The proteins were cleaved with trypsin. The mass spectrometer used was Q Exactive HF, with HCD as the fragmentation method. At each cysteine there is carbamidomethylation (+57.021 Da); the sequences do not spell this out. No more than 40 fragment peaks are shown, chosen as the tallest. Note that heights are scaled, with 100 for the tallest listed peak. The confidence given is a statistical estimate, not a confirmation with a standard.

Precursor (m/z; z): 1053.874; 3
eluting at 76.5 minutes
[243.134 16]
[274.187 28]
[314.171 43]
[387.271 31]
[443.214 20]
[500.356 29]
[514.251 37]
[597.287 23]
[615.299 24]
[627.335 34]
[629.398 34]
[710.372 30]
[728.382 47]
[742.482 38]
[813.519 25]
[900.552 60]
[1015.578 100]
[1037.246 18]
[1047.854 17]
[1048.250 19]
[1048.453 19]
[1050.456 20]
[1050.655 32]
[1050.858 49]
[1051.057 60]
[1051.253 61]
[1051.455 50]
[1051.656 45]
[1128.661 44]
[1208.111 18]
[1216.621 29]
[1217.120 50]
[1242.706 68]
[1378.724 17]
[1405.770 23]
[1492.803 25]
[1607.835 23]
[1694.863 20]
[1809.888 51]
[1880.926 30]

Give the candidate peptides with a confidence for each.
AELEALTPIVNQAN[Deamidated]SDSYNLDSALELLVR
Reliability: fairly confident, 90%
Runners-up: AELEALTPIVN[Deamidated]QANSDSYNLDSALELLVR (doubtful, 5%)
The doubt is over which residue is modified.

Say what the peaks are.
[(274.187, "y2"), (387.271, "y3"), (500.356, "y4"), (629.398, "y5"), (742.482, "y6"), (813.519, "y7"), (900.552, "y8"), (1015.578, "y9"), (1128.661, "y10"), (1242.706, "y11"), (1405.770, "y12"), (1492.803, "y13"), (1607.835, "y14"), (1694.863, "y15"), (1809.888, "y16"), (1880.926, "y17"), (1216.621, "y22^2"), (314.171, "b3"), (443.214, "b4"), (514.251, "b5"), (627.335, "b6"), (728.382, "b7"), (1208.111, "y22-NH3^2"), (710.372, "b7-H2O"), (243.134, "internal-EL"), (1217.120, "y22^2 isotope")]

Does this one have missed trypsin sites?
No site was missed.

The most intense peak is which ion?
m/z 1015.578: y9, the last 9 residues (DSALELLVR), charge 1+.